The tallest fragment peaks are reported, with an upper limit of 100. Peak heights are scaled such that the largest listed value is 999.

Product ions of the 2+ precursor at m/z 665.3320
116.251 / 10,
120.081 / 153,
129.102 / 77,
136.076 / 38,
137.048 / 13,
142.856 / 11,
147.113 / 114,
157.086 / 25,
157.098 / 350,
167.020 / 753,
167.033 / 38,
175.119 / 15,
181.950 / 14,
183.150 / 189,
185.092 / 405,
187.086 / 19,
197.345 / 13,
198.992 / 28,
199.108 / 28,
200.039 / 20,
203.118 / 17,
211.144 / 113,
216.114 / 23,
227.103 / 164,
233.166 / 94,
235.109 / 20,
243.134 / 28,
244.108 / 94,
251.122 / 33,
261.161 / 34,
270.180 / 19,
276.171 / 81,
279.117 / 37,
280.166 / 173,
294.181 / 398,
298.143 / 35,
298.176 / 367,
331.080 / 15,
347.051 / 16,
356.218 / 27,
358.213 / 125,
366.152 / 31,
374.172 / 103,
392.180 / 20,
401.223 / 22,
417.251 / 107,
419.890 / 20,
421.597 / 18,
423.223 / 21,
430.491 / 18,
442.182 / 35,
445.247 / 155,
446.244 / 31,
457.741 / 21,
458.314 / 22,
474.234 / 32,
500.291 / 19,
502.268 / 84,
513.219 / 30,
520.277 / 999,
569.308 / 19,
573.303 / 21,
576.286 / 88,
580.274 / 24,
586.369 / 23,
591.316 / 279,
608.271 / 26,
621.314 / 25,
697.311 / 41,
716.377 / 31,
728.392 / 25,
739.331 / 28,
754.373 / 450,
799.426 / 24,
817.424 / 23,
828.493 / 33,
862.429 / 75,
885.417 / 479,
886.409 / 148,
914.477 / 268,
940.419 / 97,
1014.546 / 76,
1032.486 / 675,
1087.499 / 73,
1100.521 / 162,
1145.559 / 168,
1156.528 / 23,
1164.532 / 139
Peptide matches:
  SPIFMYAPEFK: 99%
Molecular formula: C65H92N12O16S | Error: +1.5 ppm | Share of listed intensity explained: 70% | Cleavages seen: 9 of 10 | Species: Homo sapiens | Neutral mass: 1328.649 Da
Peak annotations:
147.113 → y1
294.181 → y2
423.223 → y3
520.277 → y4
591.316 → y5
754.373 → y6
885.417 → y7
1032.486 → y8
1145.559 → y9
185.092 → b2
298.176 → b3
445.247 → b4
576.286 → b5
129.102 → y1-H2O
276.171 → y2-H2O
502.268 → y4-H2O
573.303 → y5-H2O
280.166 → b3-H2O
157.098 → a2
270.180 → a3
417.251 → a4
183.150 → internal-PI-CO
199.108 → internal-PE-CO
211.144 → internal-PI
227.103 → internal-PE
233.166 → internal-IF-CO
235.109 → internal-YA
251.122 → internal-FM-CO
261.161 → internal-IF
279.117 → internal-FM
358.213 → internal-PIF
374.172 → internal-PEF
442.182 → internal-FMY
513.219 → internal-FMYA
120.081 → imm F
136.076 → imm Y

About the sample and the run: This one is from Homo sapiens. Fragmentation mode: HCD.